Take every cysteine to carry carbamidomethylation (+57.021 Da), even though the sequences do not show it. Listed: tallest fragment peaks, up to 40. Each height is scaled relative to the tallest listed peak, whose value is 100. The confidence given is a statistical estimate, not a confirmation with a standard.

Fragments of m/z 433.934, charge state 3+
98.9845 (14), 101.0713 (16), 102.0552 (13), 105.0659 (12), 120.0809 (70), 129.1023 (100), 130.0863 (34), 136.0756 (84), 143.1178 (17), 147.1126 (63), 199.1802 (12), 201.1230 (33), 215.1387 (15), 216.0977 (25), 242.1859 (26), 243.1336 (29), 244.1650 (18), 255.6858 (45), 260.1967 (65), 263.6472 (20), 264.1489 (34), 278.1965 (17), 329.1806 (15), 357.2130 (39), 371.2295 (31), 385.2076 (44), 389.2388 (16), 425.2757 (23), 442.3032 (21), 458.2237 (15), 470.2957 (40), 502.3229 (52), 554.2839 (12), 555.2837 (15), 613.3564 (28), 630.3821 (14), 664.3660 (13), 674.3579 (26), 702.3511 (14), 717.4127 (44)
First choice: LKDILSQLEIK, 99%
Chemical formula: C59H106N14O18 | Monoisotopic mass: 1298.7810 Da | Intensity explained: 52% | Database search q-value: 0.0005 | Observed mass: 1298.780 Da
Ions assigned: imm. Q (101.0713); imm. E (102.0552); y1-H2O (129.1023); y1-NH3 (130.0863); y1 (147.1126); b2 (242.1859); y2 (260.1967); int(LSQ) (329.1806); b3 (357.2130); y3-H2O (371.2295); y3 (389.2388); a4 (442.3032); int(SQLE) (458.2237); b4 (470.2957); y4 (502.3229); y5-NH3 (613.3564); y5 (630.3821); y6 (717.4127)

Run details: Digestion was done with trypsin.